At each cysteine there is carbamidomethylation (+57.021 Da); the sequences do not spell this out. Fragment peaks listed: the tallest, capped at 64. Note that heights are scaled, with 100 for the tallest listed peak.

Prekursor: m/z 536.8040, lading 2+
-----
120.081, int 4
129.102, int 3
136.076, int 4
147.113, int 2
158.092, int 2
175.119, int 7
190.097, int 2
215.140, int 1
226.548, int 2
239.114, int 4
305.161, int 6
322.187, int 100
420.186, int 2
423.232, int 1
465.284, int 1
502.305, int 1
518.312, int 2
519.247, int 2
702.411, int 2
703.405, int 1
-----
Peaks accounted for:
y1 +K	147.11
y5	502.31
y7 +TV	702.41
y1-H2O	129.10
Putative IDs:
#1 QEITVAANVK (likely)
Observed mass: 1071.593 Da

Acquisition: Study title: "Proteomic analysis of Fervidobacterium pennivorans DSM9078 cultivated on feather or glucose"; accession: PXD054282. Sample: Fervidobacterium pennivorans DSM 9078. Conditions of this sample: strain: DSM 9078; genome: CP003260. Proteins were proteolysed with trypsin. For these measurements the instrument was Orbitrap Exploris 480.